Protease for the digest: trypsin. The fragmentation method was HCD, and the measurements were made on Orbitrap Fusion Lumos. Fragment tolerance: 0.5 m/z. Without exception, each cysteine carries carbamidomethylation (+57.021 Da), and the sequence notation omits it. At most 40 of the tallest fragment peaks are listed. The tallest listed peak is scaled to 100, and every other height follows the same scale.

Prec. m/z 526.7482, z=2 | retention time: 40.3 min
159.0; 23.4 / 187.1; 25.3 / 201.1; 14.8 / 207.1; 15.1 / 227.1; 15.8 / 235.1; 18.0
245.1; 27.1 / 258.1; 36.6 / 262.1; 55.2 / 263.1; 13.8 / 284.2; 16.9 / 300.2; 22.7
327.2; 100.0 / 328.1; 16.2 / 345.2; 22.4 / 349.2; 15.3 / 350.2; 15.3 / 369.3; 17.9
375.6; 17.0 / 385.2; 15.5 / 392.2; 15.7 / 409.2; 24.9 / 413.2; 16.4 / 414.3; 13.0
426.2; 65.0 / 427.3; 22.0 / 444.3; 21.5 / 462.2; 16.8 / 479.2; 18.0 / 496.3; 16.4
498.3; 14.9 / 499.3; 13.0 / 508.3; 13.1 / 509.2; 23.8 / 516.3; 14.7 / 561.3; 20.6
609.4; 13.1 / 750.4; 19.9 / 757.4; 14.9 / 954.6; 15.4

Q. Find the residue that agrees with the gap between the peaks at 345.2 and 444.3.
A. With a residue mass of 99.1, valine (V) matches the gap of 99.1.

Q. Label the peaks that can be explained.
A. [(327.2, "b(3)-H2O"), (426.2, "b(4)-H2O"), (262.1, "y(2)"), (258.1, "b(2)"), (245.1, "y(2)-NH3"), (409.2, "y(3)"), (159.0, "b(1)"), (345.2, "b(3)"), (427.3, "b(4)-H2O iso1"), (444.3, "b(4)"), (479.2, "y(4)-NH3"), (496.3, "y(4)"), (392.2, "y(3)-NH3"), (609.4, "y(5)")]

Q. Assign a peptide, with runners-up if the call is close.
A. [+43.0058]-DVSVISFNE, probable, 90%

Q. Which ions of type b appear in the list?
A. b1, b2, b3 and b4.

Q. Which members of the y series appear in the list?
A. y2, y3, y4 and y5.